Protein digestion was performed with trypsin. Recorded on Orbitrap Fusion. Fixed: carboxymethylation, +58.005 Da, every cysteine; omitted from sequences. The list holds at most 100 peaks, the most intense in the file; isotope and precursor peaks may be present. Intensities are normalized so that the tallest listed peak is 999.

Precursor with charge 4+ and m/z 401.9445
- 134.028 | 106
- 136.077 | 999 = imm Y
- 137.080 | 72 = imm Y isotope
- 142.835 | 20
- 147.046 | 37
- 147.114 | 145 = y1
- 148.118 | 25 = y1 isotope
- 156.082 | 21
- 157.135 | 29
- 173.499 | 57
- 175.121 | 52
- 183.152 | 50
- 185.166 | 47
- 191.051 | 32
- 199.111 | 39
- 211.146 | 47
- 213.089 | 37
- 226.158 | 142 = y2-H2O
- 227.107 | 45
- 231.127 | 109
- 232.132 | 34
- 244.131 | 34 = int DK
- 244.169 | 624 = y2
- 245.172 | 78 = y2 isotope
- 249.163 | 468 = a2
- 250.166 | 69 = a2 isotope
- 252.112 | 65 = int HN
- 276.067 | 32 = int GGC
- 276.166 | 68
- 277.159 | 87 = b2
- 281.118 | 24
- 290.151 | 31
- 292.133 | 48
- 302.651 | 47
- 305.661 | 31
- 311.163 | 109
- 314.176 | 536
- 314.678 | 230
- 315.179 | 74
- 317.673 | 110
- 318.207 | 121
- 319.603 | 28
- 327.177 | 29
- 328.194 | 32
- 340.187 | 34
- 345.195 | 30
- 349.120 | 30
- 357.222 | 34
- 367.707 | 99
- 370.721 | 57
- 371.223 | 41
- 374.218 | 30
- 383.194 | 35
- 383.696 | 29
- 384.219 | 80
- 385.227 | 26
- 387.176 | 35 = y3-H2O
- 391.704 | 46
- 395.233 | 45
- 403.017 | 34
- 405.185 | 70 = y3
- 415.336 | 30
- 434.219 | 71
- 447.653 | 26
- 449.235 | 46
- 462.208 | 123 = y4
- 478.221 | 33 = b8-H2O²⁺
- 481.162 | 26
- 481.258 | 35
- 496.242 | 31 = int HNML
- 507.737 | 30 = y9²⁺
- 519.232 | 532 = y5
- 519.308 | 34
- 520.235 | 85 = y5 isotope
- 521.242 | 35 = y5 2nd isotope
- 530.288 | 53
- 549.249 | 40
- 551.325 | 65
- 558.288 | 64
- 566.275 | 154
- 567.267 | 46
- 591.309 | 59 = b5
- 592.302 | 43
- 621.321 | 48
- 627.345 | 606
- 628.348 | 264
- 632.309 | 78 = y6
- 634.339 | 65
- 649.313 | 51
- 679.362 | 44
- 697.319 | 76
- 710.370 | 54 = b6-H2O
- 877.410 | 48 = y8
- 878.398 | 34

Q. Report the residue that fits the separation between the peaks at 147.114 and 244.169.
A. With a residue mass of 97.053, proline (P) matches the gap of 97.055.

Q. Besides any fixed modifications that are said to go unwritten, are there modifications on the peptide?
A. None.

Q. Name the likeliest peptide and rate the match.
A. YIADKHNMLGGCPK - 99%